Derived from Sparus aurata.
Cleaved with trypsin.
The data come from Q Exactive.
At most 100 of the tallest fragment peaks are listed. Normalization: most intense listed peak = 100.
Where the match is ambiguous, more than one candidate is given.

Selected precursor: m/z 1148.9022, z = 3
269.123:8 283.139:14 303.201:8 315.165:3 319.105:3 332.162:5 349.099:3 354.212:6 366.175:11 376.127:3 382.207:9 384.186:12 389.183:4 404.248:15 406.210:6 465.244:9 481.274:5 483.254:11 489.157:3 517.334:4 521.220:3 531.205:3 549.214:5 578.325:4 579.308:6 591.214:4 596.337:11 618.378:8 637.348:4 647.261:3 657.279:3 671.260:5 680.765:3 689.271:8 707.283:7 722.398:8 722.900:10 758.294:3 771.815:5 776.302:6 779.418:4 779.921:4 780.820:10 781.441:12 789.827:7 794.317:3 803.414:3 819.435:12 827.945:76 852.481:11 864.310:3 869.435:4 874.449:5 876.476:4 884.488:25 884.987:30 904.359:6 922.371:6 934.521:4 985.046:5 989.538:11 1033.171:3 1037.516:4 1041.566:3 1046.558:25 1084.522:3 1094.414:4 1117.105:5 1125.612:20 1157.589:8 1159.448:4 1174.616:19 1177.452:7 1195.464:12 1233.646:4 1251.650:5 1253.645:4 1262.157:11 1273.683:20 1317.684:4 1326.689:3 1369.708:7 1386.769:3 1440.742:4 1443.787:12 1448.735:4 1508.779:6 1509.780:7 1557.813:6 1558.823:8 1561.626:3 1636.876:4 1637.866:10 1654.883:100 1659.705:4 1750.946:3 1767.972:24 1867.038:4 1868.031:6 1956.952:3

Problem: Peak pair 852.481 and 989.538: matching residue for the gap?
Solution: Spacing 137.057 -> histidine (H), residue mass 137.059.

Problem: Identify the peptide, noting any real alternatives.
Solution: SLMGC[Carbamidomethyl]GTSQGDTPANTVLPNGLVQGHAYTITGVK
Certainty: almost certain
Other candidates: none close

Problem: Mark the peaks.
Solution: internal PNG 269.123 | internal PAN 283.139 | y3+ 303.201 | internal NTV 315.165 | internal C[Carbamidomethyl]GT 319.105 | b3+ 332.162 | internal MGC[Carbamidomethyl] 349.099 | internal GC[Carbamidomethyl]GT 376.127 | internal LPNG 382.207 | internal TPAN 384.186 | b4+ 389.183 | y4+ 404.248 | internal PNGLV 481.274 | internal PANTV 483.254 | y5+ 517.334 | a5+ 521.220 | b5-H2O+ 531.205 | b5+ 549.214 | internal PANTVL 596.337 | y6+ 618.378 | y12++ 637.348 | b7-H2O+ 689.271 | b7+ 707.283 | y14++ 722.398 | y14++ isotope 722.900 | b8-H2O+ 776.302 | y15++ 779.418 | y15++ isotope 779.921 | y7+ 781.441 | b8+ 794.317 | y16-NH3++ 819.435 | y16++ 827.945 | y8+ 852.481 | y17++ 884.488 | y17++ isotope 884.987 | b9-H2O+ 904.359 | b9+ 922.371 | y9+ 989.538 | y20++ 1041.566 | y10+ 1046.558 | b11+ 1094.414 | y22-NH3++ 1117.105 | y22++ 1125.612 | y11-NH3+ 1157.589 | y11+ 1174.616 | b12-H2O+ 1177.452 | b12+ 1195.464 | y24++ 1233.646 | y25-NH3++ 1253.645 | y25++ 1262.157 | y12+ 1273.683 | y26-NH3++ 1317.684 | y27++ 1369.708 | y13+ 1386.769 | y14+ 1443.787 | y29++ 1448.735 | b16-NH3+ 1561.626 | y16-H2O+ 1636.876 | y16-NH3+ 1637.866 | y16+ 1654.883 | b17-H2O+ 1659.705 | y17-NH3+ 1750.946 | y17+ 1767.972 | y18+ 1867.038 | y18+ isotope 1868.031

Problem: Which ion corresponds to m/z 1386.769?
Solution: mz=1386.769; ion=y13+; description=the last 13 residues (LVQGHAYTITGVK), charge 1+